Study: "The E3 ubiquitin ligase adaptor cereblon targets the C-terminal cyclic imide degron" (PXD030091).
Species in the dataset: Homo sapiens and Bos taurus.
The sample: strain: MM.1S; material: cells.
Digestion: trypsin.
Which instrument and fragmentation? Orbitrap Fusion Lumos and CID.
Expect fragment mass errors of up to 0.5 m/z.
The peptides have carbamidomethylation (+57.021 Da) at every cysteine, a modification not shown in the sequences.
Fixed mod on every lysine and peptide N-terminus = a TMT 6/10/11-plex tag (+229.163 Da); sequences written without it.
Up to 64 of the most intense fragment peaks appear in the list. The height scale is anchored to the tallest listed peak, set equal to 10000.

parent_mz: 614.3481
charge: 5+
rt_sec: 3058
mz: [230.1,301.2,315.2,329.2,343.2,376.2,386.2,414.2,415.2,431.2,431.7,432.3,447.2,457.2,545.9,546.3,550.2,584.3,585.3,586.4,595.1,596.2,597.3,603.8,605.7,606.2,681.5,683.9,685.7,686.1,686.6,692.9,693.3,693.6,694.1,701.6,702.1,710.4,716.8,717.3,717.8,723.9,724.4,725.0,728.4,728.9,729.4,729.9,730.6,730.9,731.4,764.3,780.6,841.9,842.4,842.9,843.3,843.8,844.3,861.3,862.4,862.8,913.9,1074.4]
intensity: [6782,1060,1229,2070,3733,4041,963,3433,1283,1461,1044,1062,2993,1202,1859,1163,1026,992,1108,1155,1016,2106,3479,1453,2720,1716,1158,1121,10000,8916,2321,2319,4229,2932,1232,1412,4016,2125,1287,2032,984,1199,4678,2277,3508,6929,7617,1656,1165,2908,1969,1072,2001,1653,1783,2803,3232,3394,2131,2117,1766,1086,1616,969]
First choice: INEVQTDVGVDTKHQTLQGVAFPI (confidence 0.80)
Precursor neutral mass: 3066.704 Da
Peak identities:
376.2 y3
447.2 y4
546.3 y5
731.4 y7
343.2 b1
457.2 b2
586.4 b3
585.3 y6-H2O
315.2 a1